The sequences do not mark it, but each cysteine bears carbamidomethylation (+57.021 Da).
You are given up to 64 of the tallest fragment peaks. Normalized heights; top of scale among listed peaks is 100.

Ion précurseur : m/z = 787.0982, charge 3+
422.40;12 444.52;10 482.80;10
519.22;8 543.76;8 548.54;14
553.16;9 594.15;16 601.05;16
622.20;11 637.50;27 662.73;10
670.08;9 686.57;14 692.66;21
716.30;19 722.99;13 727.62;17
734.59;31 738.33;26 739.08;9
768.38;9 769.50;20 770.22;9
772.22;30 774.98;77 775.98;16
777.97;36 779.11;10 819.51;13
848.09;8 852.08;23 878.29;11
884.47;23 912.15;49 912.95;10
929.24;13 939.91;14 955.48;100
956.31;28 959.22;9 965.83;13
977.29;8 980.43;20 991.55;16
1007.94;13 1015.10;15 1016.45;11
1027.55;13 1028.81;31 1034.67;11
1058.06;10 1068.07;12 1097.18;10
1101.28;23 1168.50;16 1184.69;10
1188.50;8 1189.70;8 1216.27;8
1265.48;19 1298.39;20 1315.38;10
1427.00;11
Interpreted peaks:
y14^2+: 727.62
y16^2+ +QL: 848.09
y18^2+ +GA: 912.15
y19^2+ +S: 955.48
y21^2+ +GF: 1058.06
y22^2+ +S: 1101.28
y22^3+: 734.59
y23^3+ +T: 768.38
b11: 977.29
y15-H2O^2+: 774.98
b6-H2O: 519.22
b22^2+ or y20^2+: 1028.81
Best hit: GTSGFSGAQLANLVNEAALLAARK - 90%
Formula: C102H171N31O33 | Precursor error: +3.1 ppm | Intensity explained: 33% | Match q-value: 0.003 | Source protein: ATP-dependent zinc metalloprotease FtsH (ftsH, B2UMY1) | Position in protein: 493-516 | Organism: Akkermansia muciniphila | Neutral mass: 2358.273 Da | Order taken from the database: G4-F5, G7-A8, Q9-L10, N12-K24

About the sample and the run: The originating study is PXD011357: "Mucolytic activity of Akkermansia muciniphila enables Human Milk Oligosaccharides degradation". Origin (species): Akkermansia muciniphila ATCC BAA-835. Protease for the digest: trypsin. Data were collected with CID fragmentation on LTQ Orbitrap. Expect fragment mass errors of up to 0.5 m/z.